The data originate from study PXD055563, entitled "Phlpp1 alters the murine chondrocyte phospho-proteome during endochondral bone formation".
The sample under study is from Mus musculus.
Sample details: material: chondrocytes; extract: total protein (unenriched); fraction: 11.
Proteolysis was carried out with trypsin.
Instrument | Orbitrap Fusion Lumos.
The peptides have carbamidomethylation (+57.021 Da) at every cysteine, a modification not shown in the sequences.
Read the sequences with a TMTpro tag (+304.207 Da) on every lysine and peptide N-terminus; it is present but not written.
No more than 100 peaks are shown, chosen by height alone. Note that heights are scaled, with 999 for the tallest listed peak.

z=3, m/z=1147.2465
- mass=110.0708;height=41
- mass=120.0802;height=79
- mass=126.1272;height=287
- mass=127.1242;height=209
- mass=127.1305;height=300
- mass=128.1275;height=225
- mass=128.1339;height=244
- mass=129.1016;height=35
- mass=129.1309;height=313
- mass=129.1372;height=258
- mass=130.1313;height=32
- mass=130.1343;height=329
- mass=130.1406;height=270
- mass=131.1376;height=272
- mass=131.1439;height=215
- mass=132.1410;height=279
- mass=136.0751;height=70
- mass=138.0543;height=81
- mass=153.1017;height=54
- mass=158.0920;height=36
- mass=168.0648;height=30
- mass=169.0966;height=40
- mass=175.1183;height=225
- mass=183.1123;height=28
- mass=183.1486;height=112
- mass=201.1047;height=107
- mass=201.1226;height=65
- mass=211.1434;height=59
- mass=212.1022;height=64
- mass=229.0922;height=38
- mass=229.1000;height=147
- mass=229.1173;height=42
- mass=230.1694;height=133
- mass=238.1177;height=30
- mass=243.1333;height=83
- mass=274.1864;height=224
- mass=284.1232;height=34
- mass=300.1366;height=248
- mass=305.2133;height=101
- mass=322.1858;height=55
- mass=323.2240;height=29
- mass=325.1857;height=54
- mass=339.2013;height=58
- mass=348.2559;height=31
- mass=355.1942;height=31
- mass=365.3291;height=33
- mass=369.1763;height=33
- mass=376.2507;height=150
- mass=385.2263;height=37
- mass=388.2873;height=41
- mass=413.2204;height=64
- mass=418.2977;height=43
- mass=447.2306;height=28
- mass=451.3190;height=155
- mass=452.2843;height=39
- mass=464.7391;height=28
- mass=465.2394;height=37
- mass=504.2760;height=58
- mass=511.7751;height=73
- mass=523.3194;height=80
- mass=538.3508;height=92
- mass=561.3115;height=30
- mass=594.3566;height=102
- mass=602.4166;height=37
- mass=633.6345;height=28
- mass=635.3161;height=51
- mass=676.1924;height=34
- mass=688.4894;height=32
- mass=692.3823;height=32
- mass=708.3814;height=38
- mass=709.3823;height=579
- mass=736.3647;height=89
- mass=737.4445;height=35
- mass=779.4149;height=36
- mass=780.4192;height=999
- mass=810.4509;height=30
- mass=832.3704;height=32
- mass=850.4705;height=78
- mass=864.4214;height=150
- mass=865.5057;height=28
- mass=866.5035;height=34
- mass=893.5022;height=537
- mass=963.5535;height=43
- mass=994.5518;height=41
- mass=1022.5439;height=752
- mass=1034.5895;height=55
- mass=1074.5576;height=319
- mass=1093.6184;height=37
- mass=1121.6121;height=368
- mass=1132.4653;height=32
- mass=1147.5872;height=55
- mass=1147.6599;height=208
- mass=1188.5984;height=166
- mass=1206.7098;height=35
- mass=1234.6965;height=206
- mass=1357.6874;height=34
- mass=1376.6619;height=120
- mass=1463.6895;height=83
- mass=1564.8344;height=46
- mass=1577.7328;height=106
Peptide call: AFADALEVIPMALSENSGMNPIQTMTEVR [firm]
Formula: C142[13C]7H244N36[15N]2O48S3
Intensity explained: 81%
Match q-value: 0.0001
From protein: T-complex protein 1 subunit epsilon (Cct5, P80316)
Location: 450-478
Residues whose order the peaks leave open: P10-E15, G18-M19, P21-I22, T26-E27
Peak assignments: [(120.0802, "immonium F"), (126.1272, "tag reporter"), (127.1242, "tag reporter"), (127.1305, "tag reporter"), (128.1275, "tag reporter"), (128.1339, "tag reporter"), (129.1309, "tag reporter"), (129.1372, "tag reporter"), (130.1313, "tag reporter"), (130.1343, "tag reporter"), (130.1406, "tag reporter"), (131.1376, "tag reporter"), (131.1439, "tag reporter"), (132.1410, "tag reporter"), (158.0920, "y1-NH3"), (175.1183, "y1"), (183.1123, "internal LS-H2O"), (183.1486, "internal IP-CO"), (201.1047, "internal PM-CO"), (201.1226, "internal LS"), (211.1434, "internal IP"), (212.1022, "internal NP"), (229.1000, "internal PM"), (229.1173, "internal EV"), (243.1333, "internal LE"), (274.1864, "y2"), (300.1366, "internal PMA"), (305.2133, "cleaved tag"), (325.1857, "internal NPI"), (339.2013, "internal PIQ"), (348.2559, "a1"), (376.2507, "b1"), (413.2204, "internal IPMA"), (504.2760, "y4"), (523.3194, "b2"), (594.3566, "b3"), (635.3161, "y5"), (709.3823, "b4"), (736.3647, "y6"), (780.4192, "b5"), (864.4214, "y7"), (865.5057, "a6"), (893.5022, "b6"), (994.5518, "a7"), (1022.5439, "b7"), (1074.5576, "y9"), (1093.6184, "a8"), (1121.6121, "b8"), (1188.5984, "y10"), (1234.6965, "b9"), (1376.6619, "y12"), (1463.6895, "y13"), (1577.7328, "y14")]